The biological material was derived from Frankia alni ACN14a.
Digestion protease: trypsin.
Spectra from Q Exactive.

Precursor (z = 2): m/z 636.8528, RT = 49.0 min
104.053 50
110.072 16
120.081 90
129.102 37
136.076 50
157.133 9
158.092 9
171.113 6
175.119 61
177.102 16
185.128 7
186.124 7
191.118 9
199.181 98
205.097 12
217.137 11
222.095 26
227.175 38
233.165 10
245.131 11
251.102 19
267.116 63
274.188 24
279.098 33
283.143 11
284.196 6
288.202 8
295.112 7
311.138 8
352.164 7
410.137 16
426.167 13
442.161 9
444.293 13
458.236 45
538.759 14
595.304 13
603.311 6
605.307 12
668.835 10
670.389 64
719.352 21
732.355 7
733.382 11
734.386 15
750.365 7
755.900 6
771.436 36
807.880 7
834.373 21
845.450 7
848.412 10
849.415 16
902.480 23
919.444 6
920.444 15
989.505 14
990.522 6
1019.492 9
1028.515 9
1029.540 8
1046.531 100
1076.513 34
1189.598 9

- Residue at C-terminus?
  R, that is, arginine.

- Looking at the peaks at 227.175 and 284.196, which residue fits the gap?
  The gap equals 57.021 and corresponds to glycine (G), which has a residue mass of 57.021.

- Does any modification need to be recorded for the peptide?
  No modifications to list.

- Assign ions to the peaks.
  - y1 +R, 175.119
- y2 +L, 288.202
- y4 +GV, 444.293
- y6 +PE, 670.389
- y7 +T, 771.436
- y8 +M, 902.480
- y9 +S, 989.505
- y10 +G, 1046.531
- b2 +LL, 227.175
- b3 +G, 284.196
- b6 +SMT, 603.311
- y1-17, 158.092
- y10-18, 1028.515
- a2, 199.181
- Imm-M, 104.053

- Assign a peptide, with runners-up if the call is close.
  LLGSMTPEGVLR
Estimated confidence: 0.99
Other contenders: -
Probable co-eluting peptide: MYDYFLGGKDNFPADR, 3+, precursor 636.96. Ions: b2 295.112, b3 410.137, y4 458.236, y5 605.307, y7 834.373, y9 1019.492, y10 1076.513, y11 1189.598